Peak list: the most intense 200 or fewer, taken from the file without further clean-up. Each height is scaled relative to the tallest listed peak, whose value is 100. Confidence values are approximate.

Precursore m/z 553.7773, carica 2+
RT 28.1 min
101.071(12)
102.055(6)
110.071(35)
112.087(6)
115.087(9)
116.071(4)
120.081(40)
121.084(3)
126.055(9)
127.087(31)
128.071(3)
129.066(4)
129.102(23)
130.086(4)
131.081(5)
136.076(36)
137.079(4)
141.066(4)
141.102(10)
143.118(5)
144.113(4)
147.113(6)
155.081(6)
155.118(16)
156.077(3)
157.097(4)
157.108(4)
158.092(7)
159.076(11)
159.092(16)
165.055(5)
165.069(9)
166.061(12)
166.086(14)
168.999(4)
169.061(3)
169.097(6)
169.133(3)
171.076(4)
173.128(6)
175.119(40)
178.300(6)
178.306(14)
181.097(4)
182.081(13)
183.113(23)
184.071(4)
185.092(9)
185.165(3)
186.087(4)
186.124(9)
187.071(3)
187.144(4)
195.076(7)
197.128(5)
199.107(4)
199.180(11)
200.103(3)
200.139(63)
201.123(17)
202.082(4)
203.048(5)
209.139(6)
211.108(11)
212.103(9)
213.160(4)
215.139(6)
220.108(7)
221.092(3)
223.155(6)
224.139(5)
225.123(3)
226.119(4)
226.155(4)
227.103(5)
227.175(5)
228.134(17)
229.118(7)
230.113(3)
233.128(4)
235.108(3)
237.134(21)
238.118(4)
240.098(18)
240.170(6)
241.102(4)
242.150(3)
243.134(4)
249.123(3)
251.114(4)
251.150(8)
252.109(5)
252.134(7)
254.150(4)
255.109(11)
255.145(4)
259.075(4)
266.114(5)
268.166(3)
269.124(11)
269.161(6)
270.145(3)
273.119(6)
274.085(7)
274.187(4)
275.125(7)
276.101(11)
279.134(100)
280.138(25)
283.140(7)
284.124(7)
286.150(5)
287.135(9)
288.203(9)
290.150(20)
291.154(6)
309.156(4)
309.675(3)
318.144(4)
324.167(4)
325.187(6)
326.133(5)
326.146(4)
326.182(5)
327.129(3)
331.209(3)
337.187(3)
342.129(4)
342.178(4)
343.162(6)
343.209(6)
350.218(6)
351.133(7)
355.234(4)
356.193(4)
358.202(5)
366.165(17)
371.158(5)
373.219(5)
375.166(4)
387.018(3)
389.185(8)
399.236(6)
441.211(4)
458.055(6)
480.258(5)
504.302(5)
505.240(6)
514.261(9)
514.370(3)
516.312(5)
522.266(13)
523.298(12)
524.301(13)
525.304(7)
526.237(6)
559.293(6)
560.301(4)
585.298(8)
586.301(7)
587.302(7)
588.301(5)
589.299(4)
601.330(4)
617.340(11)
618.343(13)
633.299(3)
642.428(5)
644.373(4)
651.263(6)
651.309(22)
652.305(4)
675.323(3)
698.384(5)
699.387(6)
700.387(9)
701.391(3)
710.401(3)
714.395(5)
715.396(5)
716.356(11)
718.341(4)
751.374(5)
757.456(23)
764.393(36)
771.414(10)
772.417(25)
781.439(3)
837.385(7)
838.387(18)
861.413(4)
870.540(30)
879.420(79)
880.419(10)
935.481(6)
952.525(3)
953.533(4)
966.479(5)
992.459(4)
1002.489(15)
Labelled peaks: y1 +Y 182.081, y3 +PS 366.165, y4 +R 522.266, y5 +E 651.309, y6 +I 764.393, y7 +D 879.420, b2 +NL 228.134, b3 +D 343.162, y4-NH3 505.240, y5-H2O 633.299, y7-H2O 861.413, b2-NH3 211.108, b3-NH3 326.133, a2 200.139, internal IER 399.236, internal DIER 514.261, imm. E 102.055, imm. R-NH3 112.087, imm. Y 136.076, imm. Y iso1 137.079, y7 iso1 880.419
Proposed peptide: NLDIERPSY
Estimated probability: 0.99
Molecular formula: C48H75N13O17
Theoretical neutral mass: 1105.5404 Da
Explained intensity: 20%
Cleavages seen: 6 of 8
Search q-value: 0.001
Neutral mass: 1105.540 Da
Peptide ends: one end was not made by the enzyme

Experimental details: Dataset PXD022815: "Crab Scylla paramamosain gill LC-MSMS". The sample under study is from Scylla paramamosain. Digested with trypsin. Spectra were acquired by HCD fragmentation; the instrument was Orbitrap Fusion Lumos.